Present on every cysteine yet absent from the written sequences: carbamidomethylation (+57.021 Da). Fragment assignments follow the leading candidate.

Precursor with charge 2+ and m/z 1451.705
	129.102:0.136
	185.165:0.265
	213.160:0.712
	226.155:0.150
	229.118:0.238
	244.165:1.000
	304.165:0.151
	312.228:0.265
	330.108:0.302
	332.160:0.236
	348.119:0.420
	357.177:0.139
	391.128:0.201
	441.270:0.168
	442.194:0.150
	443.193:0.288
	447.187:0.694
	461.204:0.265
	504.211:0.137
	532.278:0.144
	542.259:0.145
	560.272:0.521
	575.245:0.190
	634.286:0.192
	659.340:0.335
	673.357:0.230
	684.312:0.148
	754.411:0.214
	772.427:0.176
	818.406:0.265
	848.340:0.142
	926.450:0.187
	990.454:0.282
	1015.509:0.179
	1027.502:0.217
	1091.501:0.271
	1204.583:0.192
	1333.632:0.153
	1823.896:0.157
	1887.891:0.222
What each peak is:
129.10,y1-H2O
185.17,a2
213.16,b2
226.16,y2-H2O
229.12,int. VE
244.17,y2
304.17,int. W(diox)L-CO
312.23,b3
330.11,int. EW(diox)-H2O
332.16,int. W(diox)L
348.12,int. EW(diox)
357.18,int. LQD
391.13,int. M(ox)QD
441.27,b4
442.19,int. PSQE
443.19,int. EW(diox)L-H2O
447.19,int. VEW(diox)
461.20,int. EW(diox)L
504.21,int. LM(ox)QD
560.27,int. LVEW(diox)
575.25,int. W(diox)LQD
634.29,y5
659.34,b5
754.41,b6-H2O
772.43,b6
818.41,y7
990.45,y9
1015.51,b8
1027.50,y10-CH4SO
1091.50,y10
1204.58,y11
1333.63,y12
1823.90,y17-CH4SO
1887.89,y17
Proposed peptides:
- VLVEW(diox)LQDPSQELELTGDALM(ox)QDPK, probability 0.90
Mods: dioxidation on W5 and oxidation on M21; Molecular formula: C126H200N30O46S; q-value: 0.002; Measured neutral mass: 2901.395 Da

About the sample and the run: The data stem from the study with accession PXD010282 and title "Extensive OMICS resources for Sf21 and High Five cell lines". Species listed for the study: Spodoptera frugiperda and Trichoplusia ni. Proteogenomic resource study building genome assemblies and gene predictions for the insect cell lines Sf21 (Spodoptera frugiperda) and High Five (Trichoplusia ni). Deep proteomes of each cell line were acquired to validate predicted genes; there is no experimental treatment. Sample conditions: strain: Sf21; material: cells; extract: tryptic peptides, high pH reversed-phase prefractionated; method: MaxQuant Andromeda peak list, HCD FTMS. The digesting enzyme was trypsin. Note that fragments of known charge are reported as if singly charged.